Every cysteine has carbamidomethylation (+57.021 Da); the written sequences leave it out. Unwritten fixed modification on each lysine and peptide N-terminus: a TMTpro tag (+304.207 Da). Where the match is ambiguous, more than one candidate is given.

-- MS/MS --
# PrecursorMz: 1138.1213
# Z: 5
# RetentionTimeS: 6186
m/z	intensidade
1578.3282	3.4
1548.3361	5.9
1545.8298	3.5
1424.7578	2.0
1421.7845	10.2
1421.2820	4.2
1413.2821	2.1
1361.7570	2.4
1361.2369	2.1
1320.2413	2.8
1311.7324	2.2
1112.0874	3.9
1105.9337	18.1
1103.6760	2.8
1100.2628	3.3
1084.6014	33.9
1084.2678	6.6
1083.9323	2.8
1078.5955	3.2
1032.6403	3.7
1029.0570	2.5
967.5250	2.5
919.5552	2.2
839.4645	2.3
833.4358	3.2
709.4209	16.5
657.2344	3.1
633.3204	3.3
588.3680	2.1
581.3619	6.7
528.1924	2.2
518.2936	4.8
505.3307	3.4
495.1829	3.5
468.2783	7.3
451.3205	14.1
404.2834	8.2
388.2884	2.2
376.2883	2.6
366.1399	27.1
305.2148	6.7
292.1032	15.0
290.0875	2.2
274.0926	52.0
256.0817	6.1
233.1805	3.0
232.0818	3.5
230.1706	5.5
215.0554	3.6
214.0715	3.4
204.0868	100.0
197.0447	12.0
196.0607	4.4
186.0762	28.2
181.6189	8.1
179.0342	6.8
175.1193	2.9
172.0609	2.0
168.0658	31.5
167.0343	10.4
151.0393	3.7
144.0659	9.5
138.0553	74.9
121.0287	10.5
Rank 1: unidentified

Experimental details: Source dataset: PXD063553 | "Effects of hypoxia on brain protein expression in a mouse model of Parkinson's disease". Origin (species): Mus musculus. Experimental condition: strain: C57BL/6J; material: substantia nigra; extract: phosphopeptide enrichment (Fe-NTA); method: TMTpro multiplex, Orbitrap LC-MS/MS; mixed conditions: alpha-synuclein monomer or preformed fibril injection, normoxia (21% oxygen) or hypoxia (11% oxygen). The proteins underwent trypsin digestion. Fragmentation | HCD.